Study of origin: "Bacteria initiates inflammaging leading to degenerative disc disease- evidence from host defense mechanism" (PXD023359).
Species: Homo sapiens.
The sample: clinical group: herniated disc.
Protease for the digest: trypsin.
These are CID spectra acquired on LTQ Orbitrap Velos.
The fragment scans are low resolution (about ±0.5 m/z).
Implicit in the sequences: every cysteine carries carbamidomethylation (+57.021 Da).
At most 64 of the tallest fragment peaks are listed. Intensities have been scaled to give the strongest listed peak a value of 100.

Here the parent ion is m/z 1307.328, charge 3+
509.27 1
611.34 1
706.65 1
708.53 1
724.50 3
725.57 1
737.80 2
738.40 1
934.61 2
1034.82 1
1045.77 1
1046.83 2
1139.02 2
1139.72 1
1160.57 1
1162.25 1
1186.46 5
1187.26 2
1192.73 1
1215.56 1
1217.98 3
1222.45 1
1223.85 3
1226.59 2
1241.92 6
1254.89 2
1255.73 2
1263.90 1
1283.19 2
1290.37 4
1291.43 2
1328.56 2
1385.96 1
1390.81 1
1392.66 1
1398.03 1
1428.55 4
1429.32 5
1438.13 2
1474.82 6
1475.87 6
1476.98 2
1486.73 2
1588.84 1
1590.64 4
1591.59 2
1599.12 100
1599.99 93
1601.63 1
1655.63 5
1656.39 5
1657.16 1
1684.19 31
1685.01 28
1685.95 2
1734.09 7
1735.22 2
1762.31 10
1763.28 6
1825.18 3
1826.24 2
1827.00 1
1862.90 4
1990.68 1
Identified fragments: 934.61: y8+; 1474.82: y13+; 737.80: y13++; 1254.89: y22++; 1428.55: y25++ +SIF; 1599.12: y28++ +PED; 1684.19: y30++ +GI; 1762.31: y32++ +GV; 1217.98: y33+++ +Q; 724.50: b8+; 1223.85: b23++; 1429.32: b27++; 1825.18: b34++; 725.57: b8+ isotope; 1475.87: y13+ isotope
Putative peptide: VVAQGVGIPEDSIFTMADRGE(+14.02)CVPGEQEPEPILIPR
Est. probability: 0.35
Runners-up: VVAQGVGIPEDSIFTMADR(+14.02)GECVPGEQEPEPILIPR - 0.30; VVAQGVGIPEDSIFTMAD(+14.02)RGECVPGEQEPEPILIPR - 0.20
The peaks do not settle the modification site.
Source protein: Protein AMBP (AMBP, P02760)
Protein positions: 167-202
Species: Homo sapiens
Measured neutral mass: 3918.962 Da